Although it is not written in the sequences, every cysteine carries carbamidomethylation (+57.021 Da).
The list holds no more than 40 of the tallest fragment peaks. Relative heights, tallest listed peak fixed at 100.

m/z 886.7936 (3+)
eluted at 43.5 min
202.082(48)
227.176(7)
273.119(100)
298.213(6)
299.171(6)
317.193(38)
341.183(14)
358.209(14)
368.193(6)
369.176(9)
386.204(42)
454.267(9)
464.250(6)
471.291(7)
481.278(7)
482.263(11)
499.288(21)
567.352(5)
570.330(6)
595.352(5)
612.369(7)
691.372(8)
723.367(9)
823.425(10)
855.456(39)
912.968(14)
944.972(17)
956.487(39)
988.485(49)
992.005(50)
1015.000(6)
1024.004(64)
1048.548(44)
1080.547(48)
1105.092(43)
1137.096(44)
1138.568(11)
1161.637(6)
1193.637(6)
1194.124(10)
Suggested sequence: SNAILLASDGATVGVGM[+15.9949]GQVNRVDAAR
ID confidence: probable, 90%
Intensity explained: 88% | Bond coverage: 10 of 26 | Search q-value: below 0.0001 | Organism: Frankia alni | Order not shown by the fragments: S1-N2, D9-A11, T12-V13, G14-D24, A25-R27
Peak annotations: 317.193 is y3, 723.367 is y14^2, 823.425 is y16^2, 944.972 is y19^2, 988.485 is y20^2, 1024.004 is y21^2, 1080.547 is y22^2, 1137.096 is y23^2, 1193.637 is y24^2, 202.082 is b2, 273.119 is b3, 386.204 is b4, 499.288 is b5, 612.369 is b6, 691.372 is y14-CH4SO^2, 912.968 is y19-CH4SO^2, 956.487 is y20-CH4SO^2, 992.005 is y21-CH4SO^2, 1015.000 is y21-H2O^2, 1048.548 is y22-CH4SO^2, 1105.092 is y23-CH4SO^2, 1161.637 is y24-CH4SO^2, 368.193 is b4-H2O, 369.176 is b4-NH3, 481.278 is b5-H2O, 482.263 is b5-NH3, 358.209 is a4, 471.291 is a5, 227.176 is internal IL, 298.213 is internal AIL, 299.171 is internal NAI

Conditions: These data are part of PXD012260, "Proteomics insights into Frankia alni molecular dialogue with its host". The sample was obtained from Frankia alni ACN14a. Sample details: strain: ACN14a. The digest was prepared with trypsin. Acquired on Q Exactive.